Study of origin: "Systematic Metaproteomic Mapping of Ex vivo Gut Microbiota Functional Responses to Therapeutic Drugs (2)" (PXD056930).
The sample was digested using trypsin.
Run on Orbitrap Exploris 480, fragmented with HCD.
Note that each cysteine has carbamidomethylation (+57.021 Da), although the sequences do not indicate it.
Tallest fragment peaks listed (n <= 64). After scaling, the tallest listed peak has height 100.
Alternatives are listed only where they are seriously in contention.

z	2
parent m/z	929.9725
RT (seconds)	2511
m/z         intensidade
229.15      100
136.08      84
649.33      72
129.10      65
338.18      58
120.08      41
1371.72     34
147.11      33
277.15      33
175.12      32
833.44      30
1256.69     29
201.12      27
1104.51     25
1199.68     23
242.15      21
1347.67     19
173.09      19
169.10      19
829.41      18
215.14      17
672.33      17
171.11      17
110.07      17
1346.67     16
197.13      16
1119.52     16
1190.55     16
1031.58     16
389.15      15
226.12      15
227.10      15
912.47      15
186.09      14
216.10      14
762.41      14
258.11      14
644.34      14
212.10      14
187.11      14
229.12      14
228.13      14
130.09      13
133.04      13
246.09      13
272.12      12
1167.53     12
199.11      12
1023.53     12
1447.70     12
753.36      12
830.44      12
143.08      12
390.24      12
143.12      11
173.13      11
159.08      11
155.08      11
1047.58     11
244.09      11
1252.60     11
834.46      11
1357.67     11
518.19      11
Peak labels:
  175.12 y1 +R
  338.18 y2 +Y
  649.33 y5 +PVD
  762.41 y6 +I
  833.44 y7 +A
  1031.58 y9 +VV
  1199.68 y11 +PA
  1256.69 y12 +G
  1371.72 y13 +D
  143.08 b2 +AA
  389.15 b4 +MD
  226.12 internal-GPA
  272.12 internal-VDG
  136.08 Imm-Y
Likeliest peptide: AAMDVDGPAVVAIPVDYR [very strong]
Modifications: none
Elemental formula: C82H131N21O26S
Monoisotopic mass: 1857.9295 Da
Mass error: +0.5 ppm
Observed mass: 1857.930 Da
Residues the ladder does not order: M3-D4, P8-A9, P14-D16